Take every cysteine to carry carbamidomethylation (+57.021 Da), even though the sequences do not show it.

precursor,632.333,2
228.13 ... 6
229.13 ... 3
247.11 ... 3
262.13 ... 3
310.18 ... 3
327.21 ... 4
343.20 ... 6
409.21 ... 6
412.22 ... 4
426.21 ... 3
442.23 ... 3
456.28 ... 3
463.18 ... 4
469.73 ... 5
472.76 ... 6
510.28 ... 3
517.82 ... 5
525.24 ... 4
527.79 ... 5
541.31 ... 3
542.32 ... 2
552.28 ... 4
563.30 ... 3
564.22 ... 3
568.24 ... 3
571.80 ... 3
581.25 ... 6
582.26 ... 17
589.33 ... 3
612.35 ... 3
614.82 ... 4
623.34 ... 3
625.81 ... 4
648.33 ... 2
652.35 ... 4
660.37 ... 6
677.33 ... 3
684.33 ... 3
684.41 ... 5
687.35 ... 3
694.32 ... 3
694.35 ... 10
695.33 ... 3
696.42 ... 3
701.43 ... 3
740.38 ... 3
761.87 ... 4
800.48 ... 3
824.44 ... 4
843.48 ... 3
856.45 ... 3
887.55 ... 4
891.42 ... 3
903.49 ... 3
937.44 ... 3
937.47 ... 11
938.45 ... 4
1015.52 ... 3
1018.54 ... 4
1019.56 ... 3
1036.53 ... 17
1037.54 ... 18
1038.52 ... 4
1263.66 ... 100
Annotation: y3 (409.21) | y5 (581.25) | y6 (694.35) | y8 (937.47) | y9 (1036.53) | b2 (228.13) | b3 (327.21) | b4 (442.23) | y5-NH3 (564.22) | y6-NH3 (677.33) | y9-H2O (1018.54) | b3-NH3 (310.18) | parent (1263.66) | y9 M+1 (1037.54)
First choice: NIVDKIGDFDK
P(correct): 99%
Molecular formula: C56H90N14O19 | Theoretical neutral mass: 1262.6507 Da | Cleavages seen: 6 of 10 | From protein: Acetyl-CoA carboxylase, carboxyltransferase component (SAMN05444388_105291, A0A1M7BET7) | Taxon: Flavobacterium johnsoniae | Precursor neutral mass: 1262.651 Da

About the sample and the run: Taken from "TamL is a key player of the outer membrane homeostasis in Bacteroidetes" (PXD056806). The sample was obtained from Flavobacterium johnsoniae. Sample conditions: medium: CYE medium. The enzyme used for digestion was trypsin. Spectra were acquired on timsTOF Pro.